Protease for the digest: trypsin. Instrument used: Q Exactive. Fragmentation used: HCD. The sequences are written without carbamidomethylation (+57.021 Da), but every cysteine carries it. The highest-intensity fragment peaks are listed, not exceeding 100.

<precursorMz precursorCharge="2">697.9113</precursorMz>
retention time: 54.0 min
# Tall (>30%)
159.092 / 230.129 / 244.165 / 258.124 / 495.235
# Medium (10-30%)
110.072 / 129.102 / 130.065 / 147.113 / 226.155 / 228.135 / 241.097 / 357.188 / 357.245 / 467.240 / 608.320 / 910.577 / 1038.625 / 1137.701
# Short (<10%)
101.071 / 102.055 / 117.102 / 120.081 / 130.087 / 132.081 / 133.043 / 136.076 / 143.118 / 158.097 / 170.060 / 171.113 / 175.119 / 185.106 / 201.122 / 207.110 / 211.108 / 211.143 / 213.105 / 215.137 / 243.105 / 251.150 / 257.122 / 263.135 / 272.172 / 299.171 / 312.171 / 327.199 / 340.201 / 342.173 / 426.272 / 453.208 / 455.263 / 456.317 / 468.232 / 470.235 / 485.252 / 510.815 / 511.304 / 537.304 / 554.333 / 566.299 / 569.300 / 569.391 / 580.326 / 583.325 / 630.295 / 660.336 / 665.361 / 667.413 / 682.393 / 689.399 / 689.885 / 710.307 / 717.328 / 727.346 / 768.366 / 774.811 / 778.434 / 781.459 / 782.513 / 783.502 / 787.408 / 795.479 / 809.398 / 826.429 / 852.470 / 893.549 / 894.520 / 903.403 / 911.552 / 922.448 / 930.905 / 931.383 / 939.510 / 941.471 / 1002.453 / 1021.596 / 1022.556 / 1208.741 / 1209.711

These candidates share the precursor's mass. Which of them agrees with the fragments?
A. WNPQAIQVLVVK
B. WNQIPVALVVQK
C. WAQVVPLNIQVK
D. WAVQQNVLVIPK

Candidate D: WAVQQNVLVIPK. Matched ions (b and y): 2 for A, 3 for B, 7 for C and 16 for D.

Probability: 99%
Fragment annotation: 101.071 [immonium Q], 129.102 [y1-18], 130.087 [y1-17], 143.118 [int AV-28], 147.113 [y1], 159.092 [immonium W], 171.113 [int AV], 211.143 [int IP], 226.155 [y2-18], 228.135 [int VQ], 230.129 [a2], 244.165 [y2], 258.124 [b2], 299.171 [int AVQ], 357.188 [b3], 357.245 [y3], 426.272 [int NVLV], 455.263 [int QNVL], 456.317 [y4], 467.240 [b4-18], 468.232 [b4-17], 470.235 [int VQQN], 485.252 [b4], 511.304 [y9-17^2], 569.391 [y5], 689.399 [prec-17^2], 727.346 [b6], 782.513 [y7], 809.398 [b7-17], 826.429 [b7], 893.549 [y8-17], 910.577 [y8], 939.510 [b8], 1021.596 [y9-17], 1038.625 [y9], 1137.701 [y10], 1208.741 [y11]